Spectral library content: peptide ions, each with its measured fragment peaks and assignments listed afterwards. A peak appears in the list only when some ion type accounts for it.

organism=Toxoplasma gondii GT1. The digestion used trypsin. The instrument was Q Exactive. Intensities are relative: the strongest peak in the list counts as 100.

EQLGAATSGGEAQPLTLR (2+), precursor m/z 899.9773
(129.066 12) "int(GA)"
(143.082 8) "int(AA)"
(171.113 7) "int(LG)"
(175.120 15) "y1"
(200.104 9) "int(AQ)"
(240.098 26) "b2-18"
(241.082 8) "b2-17"
(242.150 17) "int(QL)"
(258.109 40) "b2"
(288.204 9) "y2"
(353.182 33) "b3-18"
(371.193 8) "b3"
(389.253 8) "y3"
(410.203 43) "b4-18"
(481.243 23) "b5-18"
(499.251 10) "b5"
(599.388 76) "y5"
(653.324 7) "b7-18"
(727.448 16) "y6"
(798.488 27) "y7"
(927.519 12) "y8"
(984.553 18) "y9"
(1041.571 66) "y10"
(1128.601 88) "y11"
(1211.638 6) "y12-18"
(1229.650 100) "y12"
(1282.678 7) "y13-18"
(1300.687 66) "y13"
(1371.719 16) "y14"
(1428.745 48) "y15"
(1541.831 19) "y16"
Probability correct: 0.90

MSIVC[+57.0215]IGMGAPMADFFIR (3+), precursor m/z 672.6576
(175.119 13) "y1"
(189.068 6) "int(GM)"
(201.105 20) "int(PM-28)"
(219.079 5) "b2"
(229.100 8) "int(PM)"
(246.090 4) "int(GMG)"
(260.107 7) "int(VC[+57.0215])"
(271.174 3) "y2-17"
(288.201 4) "y2"
(314.153 9) "b3-18"
(331.141 5) "int(C[+57.0215]IG)"
(332.162 8) "b3"
(373.189 4) "int(IVC[+57.0215])"
(435.271 7) "y3"
(498.753 28) "y8^2"
(582.338 35) "y4"
(648.302 3) "y12-17^2"
(697.367 17) "y5"
(743.356 4) "b7-18"
(761.365 10) "b7"
(768.402 53) "y6"
(899.444 36) "y7"
(996.496 100) "y8"
(1124.546 11) "y10"
Probability correct: 0.99

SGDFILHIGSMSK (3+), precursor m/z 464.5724
(104.053 11) "imm. M"
(110.072 41) "imm. H"
(117.066 58) "a2"
(120.081 100) "imm. F"
(129.102 41) "y1-18"
(130.087 21) "y1-17"
(145.061 73) "b2"
(147.113 31) "y1"
(216.134 7) "y2-18"
(223.156 16) "int(LH-28)"
(233.165 32) "int(FI-28)"
(234.146 25) "y2"
(235.108 28) "int(DF-28)"
(251.150 35) "int(LH)"
(260.088 34) "b3"
(261.159 16) "int(FI)"
(263.103 33) "int(DF)"
(320.124 27) "int(GDF)"
(364.235 18) "int(ILH)"
(365.185 6) "y3"
(376.186 14) "int(DFI)"
(380.194 45) "y7^2"
(433.207 9) "int(GDFI)"
(436.737 25) "y8^2"
(452.213 10) "y4"
(493.279 17) "y9^2"
(509.239 64) "y5"
(566.812 18) "y10^2"
(622.322 64) "y6"
(652.840 10) "y12^2"
(741.372 10) "y7-18"
(759.380 73) "y7"
(854.456 7) "y8-18"
(872.467 58) "y8"
Probability correct: 0.99

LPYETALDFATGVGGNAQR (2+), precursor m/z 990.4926
(136.075 46) "imm. Y"
(175.118 37) "y1"
(183.148 35) "a2"
(211.143 30) "b2"
(233.128 20) "int(PY-28)"
(261.122 25) "int(PY)"
(374.206 19) "b3"
(390.164 41) "int(PYE)"
(491.212 22) "int(PYET)"
(503.247 33) "b4"
(602.300 60) "y6"
(604.294 15) "b5"
(647.339 22) "a6"
(657.321 19) "b6-18"
(675.332 39) "b6"
(758.386 50) "y8"
(859.439 64) "y9"
(903.446 24) "b8"
(930.470 71) "y10"
(1077.538 93) "y11"
(1192.565 100) "y12"
(1305.647 71) "y13"
(1376.687 51) "y14"
(1477.744 56) "y15"
(1769.823 31) "y17"
Probability correct: 0.99